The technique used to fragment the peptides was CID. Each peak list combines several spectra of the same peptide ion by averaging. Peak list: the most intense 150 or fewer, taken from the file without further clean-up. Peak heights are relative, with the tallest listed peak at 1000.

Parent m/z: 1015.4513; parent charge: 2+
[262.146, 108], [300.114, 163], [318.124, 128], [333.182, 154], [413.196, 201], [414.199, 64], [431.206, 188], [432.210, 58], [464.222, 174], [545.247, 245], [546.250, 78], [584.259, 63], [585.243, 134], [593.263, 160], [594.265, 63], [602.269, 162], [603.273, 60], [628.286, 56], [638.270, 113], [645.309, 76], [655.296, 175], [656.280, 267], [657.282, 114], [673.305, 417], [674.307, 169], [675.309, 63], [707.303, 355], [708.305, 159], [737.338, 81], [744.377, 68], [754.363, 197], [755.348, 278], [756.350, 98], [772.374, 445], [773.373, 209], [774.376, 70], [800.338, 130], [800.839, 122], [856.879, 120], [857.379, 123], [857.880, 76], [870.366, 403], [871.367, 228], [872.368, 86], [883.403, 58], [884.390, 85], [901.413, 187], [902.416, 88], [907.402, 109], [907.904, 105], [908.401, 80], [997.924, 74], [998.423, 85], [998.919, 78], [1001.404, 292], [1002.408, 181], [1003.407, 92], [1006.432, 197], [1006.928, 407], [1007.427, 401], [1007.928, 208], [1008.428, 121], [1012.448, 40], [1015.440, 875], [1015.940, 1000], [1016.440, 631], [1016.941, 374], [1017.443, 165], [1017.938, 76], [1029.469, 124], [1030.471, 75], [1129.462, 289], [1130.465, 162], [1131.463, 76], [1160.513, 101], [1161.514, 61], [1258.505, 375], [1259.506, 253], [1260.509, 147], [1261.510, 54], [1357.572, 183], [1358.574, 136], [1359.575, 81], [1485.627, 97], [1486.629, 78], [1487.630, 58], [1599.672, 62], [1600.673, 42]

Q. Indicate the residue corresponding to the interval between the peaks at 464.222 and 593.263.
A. The spacing comes out at 129.041. That corresponds to glutamate (E), residue mass 129.043.

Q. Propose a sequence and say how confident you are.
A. DTTLNGAVEQMYNEMASR (firm, 99%)

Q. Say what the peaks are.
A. 262.146 [y2] | 300.114 [b3-H2O] | 318.124 [b3] | 333.182 [y3] | 413.196 [b4-H2O] | 414.199 [b4-H2O iso1] | 431.206 [b4] | 432.210 [b4 iso1] | 464.222 [y4] | 545.247 [b5] | 546.250 [b5 iso1] | 584.259 [b6-H2O] | 585.243 [b6-NH3] | 593.263 [y5] | 594.265 [y5 iso1] | 602.269 [b6] | 603.273 [b6 iso1] | 645.309 [a7] | 655.296 [b7-H2O] | 656.280 [b7-NH3] | 657.282 [b7-NH3 iso1] | 673.305 [b7] | 674.307 [b7 iso1] | 675.309 [b7 iso2] | 707.303 [y6] | 708.305 [y6 iso1] | 744.377 [a8] | 754.363 [b8-H2O] | 755.348 [b8-NH3] | 756.350 [b8-NH3 iso1] | 772.374 [b8] | 773.373 [b8 iso1] | 774.376 [b8 iso2] | 800.338 [y14++] | 800.839 [y14++ iso1] | 856.879 [y15++] | 857.379 [y15++ iso1] | 857.880 [y15++ iso2] | 870.366 [y7] | 871.367 [y7 iso1] | 872.368 [y7 iso2] | 883.403 [b9-H2O] | 884.390 [b9-NH3] | 901.413 [b9] | 902.416 [b9 iso1] | 907.402 [y16++] | 907.904 [y16++ iso1] | 908.401 [y16++ iso2] | 1001.404 [y8] | 1002.408 [y8 iso1] | 1003.407 [y8 iso2] | 1006.432 [p-H2O++] | 1006.928 [p-NH3++] | 1007.427 [p-NH3++ iso1] | 1007.928 [p-NH3++ iso2] | 1008.428 [p-NH3++ iso3] | 1012.448 [b10-NH3] | 1015.440 [p++] | 1015.940 [p++ iso1] | 1016.440 [p++ iso2] | 1016.941 [p++ iso3] | 1029.469 [b10] | 1030.471 [b10 iso1] | 1129.462 [y9] | 1130.465 [y9 iso1] | 1131.463 [y9 iso2] | 1160.513 [b11] | 1161.514 [b11 iso1] | 1258.505 [y10] | 1259.506 [y10 iso1] | 1260.509 [y10 iso2] | 1261.510 [y10 iso3] | 1357.572 [y11] | 1358.574 [y11 iso1] | 1359.575 [y11 iso2] | 1485.627 [y13] | 1486.629 [y13 iso1] | 1487.630 [y13 iso2] | 1599.672 [y14] | 1600.673 [y14 iso1]

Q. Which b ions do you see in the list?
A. b3, b4, b5, b6, b7, b8, b9, b10 and b11.

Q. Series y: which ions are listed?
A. y2, y3, y4, y5, y6, y7, y8, y9, y10, y11, y13, y14, y15 and y16.

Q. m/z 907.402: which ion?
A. Ion: y16++. m/z: 907.402. Corresponds to the last 16 residues (TLNGAVEQMYNEMASR), charge 2+.